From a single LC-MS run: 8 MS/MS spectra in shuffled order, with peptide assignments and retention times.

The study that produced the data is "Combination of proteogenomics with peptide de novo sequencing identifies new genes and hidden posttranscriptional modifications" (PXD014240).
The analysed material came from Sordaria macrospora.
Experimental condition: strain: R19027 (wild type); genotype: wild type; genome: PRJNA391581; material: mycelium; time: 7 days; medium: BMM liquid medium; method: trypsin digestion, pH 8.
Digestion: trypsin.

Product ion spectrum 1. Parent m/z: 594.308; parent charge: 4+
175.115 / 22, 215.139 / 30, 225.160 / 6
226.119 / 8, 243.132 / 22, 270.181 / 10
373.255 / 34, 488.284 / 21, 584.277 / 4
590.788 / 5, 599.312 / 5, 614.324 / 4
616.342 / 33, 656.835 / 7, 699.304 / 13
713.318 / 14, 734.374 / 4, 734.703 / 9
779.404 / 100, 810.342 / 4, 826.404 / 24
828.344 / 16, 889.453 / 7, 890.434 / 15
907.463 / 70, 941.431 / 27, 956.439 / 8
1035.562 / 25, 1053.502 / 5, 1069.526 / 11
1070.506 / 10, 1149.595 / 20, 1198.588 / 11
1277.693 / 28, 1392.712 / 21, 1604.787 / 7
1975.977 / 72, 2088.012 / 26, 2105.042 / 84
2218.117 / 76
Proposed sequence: GVIETNRPDDKNKQYQDVVR
Probability: 99%
Identified fragments: int IE-CO = 215.139, int IE = 243.132, b3 = 270.181, y3 = 373.255, y4 = 488.284, y5-NH3 = 599.312, b6 = 614.324, y5 = 616.342, b13 2+ = 734.374, y6 = 779.404, y7-H2O = 889.453, y7-NH3 = 890.434, y7 = 907.463, y8 = 1035.562, y9 = 1149.595, y10 = 1277.693, y11 = 1392.712, y13 = 1604.787, y16 = 1975.977, y17-NH3 = 2088.012, y17 = 2105.042, y18 = 2218.117
RT: 19.1 min

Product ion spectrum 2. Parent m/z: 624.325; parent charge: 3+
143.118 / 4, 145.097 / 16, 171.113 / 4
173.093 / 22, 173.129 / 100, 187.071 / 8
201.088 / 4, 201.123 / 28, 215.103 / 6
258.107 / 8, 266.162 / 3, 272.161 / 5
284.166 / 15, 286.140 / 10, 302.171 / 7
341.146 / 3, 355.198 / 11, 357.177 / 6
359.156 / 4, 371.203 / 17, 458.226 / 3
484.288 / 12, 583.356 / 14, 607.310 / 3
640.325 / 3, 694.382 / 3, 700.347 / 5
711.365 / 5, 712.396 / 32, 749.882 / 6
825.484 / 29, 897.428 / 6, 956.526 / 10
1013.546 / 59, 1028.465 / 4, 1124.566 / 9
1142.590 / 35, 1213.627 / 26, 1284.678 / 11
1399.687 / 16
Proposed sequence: SLTAVDAAEGMIEVLSHK
Probability: 99%
Identified fragments: int AV-CO = 143.118, int TA-CO = 145.097, int AV = 171.113, int TA = 173.093, a2 = 173.129, int DA = 187.071, int AE = 201.088, b2 = 201.123, int VD = 215.103, int DAA = 258.107, y2-H2O = 266.162, int TAV = 272.161, int AVD = 286.140, b3 = 302.171, b4-H2O = 355.198, int AVDA = 357.177, y3 = 371.203, y4 = 484.288, y5 = 583.356, y11 2+ = 607.310, b7-H2O = 640.325, y6-H2O = 694.382, y13 2+ = 700.347, b8-H2O = 711.365, y6 = 712.396, y14 2+ = 749.882, y7 = 825.484, b10-H2O = 897.428, y8 = 956.526, y9 = 1013.546, b11-H2O = 1028.465, y10-H2O = 1124.566, y10 = 1142.590, y11 = 1213.627, y13 = 1399.687
RT: 83.9 min

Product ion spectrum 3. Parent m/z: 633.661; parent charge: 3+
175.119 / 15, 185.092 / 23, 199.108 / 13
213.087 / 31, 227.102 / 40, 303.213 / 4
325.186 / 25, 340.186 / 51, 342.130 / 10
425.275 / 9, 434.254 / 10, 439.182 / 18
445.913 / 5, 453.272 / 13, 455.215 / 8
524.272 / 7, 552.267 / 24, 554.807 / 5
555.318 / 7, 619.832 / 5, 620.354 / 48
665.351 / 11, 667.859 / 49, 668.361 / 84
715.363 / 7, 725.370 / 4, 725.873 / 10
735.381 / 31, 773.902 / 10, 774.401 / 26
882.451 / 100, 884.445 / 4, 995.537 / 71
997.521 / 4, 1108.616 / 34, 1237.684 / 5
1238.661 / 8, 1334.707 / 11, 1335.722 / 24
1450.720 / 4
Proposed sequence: [Gln->pyro-Glu]-QGALPDPELIFDSVMKR
Probability: 99%
Identified fragments: y1 = 175.119, int PD-CO = 185.092, int PE-CO = 199.108, int PD = 213.087, int PE = 227.102, y2 = 303.213, int PEL = 340.186, int DPE = 342.130, y3 = 434.254, int PDPE = 439.182, int PELI = 453.272, int DPEL = 455.215, int PDPEL = 552.267, y9 2+ = 554.807, y5 = 620.354, int PDPELI = 665.351, y11 2+ = 667.859, int PELIFD = 715.363, y12 2+ = 725.370, y6 = 735.381, y13 2+ = 773.902, y7 = 882.451, y8 = 995.537, y9 = 1108.616, y11 = 1334.707
RT: 105.0 min

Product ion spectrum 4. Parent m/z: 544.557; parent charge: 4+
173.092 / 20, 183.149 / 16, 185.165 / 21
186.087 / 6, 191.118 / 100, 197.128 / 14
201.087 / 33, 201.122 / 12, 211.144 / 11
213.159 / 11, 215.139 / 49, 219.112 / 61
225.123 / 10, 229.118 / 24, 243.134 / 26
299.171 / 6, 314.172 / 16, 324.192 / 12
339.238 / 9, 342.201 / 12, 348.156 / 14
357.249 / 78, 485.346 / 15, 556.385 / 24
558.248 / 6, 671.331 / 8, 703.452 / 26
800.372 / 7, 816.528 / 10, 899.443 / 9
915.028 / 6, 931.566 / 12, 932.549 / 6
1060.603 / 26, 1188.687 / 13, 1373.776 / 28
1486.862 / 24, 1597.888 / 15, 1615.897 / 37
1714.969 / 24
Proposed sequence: FAELVELGQKEDLFAKPIK
Probability: 99%
Identified fragments: int AE-CO = 173.092, int PI-CO = 183.149, int LV-CO = 185.165, int GQ = 186.087, a2 = 191.118, int AE = 201.087, int VE-CO = 201.122, int PI = 211.144, int LV = 213.159, int EL-CO = 215.139, b2 = 219.112, int EL-H2O = 225.123, int VE = 229.118, int EL = 243.134, int LGQ = 299.171, int AEL = 314.172, int ELV-H2O = 324.192, y3-H2O = 339.238, int ELV = 342.201, b3 = 348.156, y3 = 357.249, y4 = 485.346, y5 = 556.385, b6-H2O = 671.331, y6 = 703.452, y7 = 816.528, y8 = 931.566, y9 = 1060.603, y10 = 1188.687, y12 = 1373.776, y13 = 1486.862, y14-H2O = 1597.888, y14 = 1615.897, y15 = 1714.969
RT: 64.6 min

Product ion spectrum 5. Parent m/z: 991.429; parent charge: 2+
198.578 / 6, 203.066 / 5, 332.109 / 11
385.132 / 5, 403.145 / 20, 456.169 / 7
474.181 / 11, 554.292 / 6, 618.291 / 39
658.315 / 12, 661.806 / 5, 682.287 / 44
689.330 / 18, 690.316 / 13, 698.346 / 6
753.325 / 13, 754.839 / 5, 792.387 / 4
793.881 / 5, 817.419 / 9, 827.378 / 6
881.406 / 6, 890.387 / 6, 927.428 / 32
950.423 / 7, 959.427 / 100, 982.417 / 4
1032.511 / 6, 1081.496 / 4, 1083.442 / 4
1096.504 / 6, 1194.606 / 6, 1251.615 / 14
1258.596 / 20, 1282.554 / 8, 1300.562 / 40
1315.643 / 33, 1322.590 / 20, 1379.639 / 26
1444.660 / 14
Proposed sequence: SDEAAEGPESQKAPSM[Oxidation]GM[Oxidation]K
Probability: 99%
Identified fragments: b2 = 203.066, b3 = 332.109, b4-H2O = 385.132, b4 = 403.145, b5-H2O = 456.169, b5 = 474.181, y6-CH4SO = 618.291, y13-CH4SO 2+ = 658.315, y12 2+ = 661.806, y6 = 682.287, y7-CH4SO = 689.330, y13 2+ = 690.316, y7 = 753.325, y14 2+ = 754.839, y8-CH4SO = 817.419, y8 = 881.406, y17 2+ = 890.387, prec-CH4SO 2+ = 959.427, prec-H2O 2+ = 982.417, y10-CH4SO = 1032.511, y10 = 1096.504, b13-H2O = 1282.554, b13 = 1300.562, y12 = 1322.590, y13 = 1379.639, y14-CH4SO = 1444.660
RT: 11.5 min

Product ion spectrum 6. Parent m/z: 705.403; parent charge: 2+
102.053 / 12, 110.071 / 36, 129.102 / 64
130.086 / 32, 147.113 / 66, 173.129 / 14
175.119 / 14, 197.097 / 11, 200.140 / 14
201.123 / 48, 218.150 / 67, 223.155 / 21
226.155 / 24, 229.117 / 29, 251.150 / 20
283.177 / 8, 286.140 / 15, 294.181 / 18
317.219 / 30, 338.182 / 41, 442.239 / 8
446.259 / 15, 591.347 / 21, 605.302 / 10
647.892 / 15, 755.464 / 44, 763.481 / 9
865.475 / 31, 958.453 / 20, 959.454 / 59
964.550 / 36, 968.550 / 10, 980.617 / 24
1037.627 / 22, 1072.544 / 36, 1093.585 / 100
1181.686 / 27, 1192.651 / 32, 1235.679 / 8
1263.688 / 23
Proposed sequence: DLGSGPKPLVEVAK
Probability: 99%
Identified fragments: y1-H2O = 129.102, y1-NH3 = 130.086, y1 = 147.113, y2-H2O = 200.140, a2 = 201.123, y2 = 218.150, int PK = 226.155, b2 = 229.117, int GPK = 283.177, b3 = 286.140, y3 = 317.219, y4 = 446.259, y12 2+ = 591.347, y13 2+ = 647.892, y7 = 755.464, b9 = 865.475, b10 = 964.550, y9 = 980.617, y10 = 1037.627, b11 = 1093.585, y12 = 1181.686, b12 = 1192.651, b13 = 1263.688
RT: 39.3 min

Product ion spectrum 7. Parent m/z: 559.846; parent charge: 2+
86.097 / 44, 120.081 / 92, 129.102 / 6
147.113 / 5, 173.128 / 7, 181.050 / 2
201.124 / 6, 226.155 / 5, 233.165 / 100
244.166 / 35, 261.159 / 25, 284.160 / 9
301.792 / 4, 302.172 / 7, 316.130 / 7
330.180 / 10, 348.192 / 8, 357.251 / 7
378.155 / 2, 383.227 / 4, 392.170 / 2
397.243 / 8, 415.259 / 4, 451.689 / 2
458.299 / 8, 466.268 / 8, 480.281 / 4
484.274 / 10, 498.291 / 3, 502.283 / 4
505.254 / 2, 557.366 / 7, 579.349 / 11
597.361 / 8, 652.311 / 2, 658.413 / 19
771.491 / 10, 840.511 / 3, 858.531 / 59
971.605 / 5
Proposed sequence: FLSLTVTLPK
Probability: 99%
Identified fragments: Imm-L/I = 86.097, Imm-F = 120.081, y1-H2O = 129.102, y1 = 147.113, int LS-CO = 173.128, int LS = 201.124, y2-H2O = 226.155, a2 = 233.165, y2 = 244.166, b2 = 261.159, int SLT-H2O = 284.160, int SLT = 302.172, b3-H2O = 330.180, b3 = 348.192, y3 = 357.251, y4 = 458.299, y5 = 557.366, y6 = 658.413, y7 = 771.491, y8-H2O = 840.511, y8 = 858.531, y9 = 971.605
RT: 70.2 min

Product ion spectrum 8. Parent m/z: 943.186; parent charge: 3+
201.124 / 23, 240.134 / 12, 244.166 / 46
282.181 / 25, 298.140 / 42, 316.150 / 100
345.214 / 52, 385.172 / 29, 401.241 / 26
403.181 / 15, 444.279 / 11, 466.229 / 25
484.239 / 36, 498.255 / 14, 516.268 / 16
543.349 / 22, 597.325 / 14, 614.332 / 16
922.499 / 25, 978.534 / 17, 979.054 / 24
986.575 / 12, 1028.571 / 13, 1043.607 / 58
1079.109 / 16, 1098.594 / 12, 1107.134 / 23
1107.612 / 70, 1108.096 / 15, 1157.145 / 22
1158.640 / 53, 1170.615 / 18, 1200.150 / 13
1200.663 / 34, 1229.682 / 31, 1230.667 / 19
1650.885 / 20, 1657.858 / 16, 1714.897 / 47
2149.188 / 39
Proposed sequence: LSDLSVGTVIKGPAM[Oxidation]LADGTQTIVVTPK
Probability: 99%
Identified fragments: b2 = 201.124, y2 = 244.166, b3-H2O = 298.140, b3 = 316.150, y3 = 345.214, int SDLS = 403.181, y4 = 444.279, b5-H2O = 498.255, b5 = 516.268, y5 = 543.349, b6-H2O = 597.325, y19 2+ = 978.534, y9 = 986.575, y10 = 1043.607, y22-NH3 2+ = 1098.594, y22 2+ = 1107.134, y11 = 1158.640, y24 2+ = 1200.150, y12 = 1229.682, y16 = 1657.858, y17 = 1714.897
RT: 73.4 min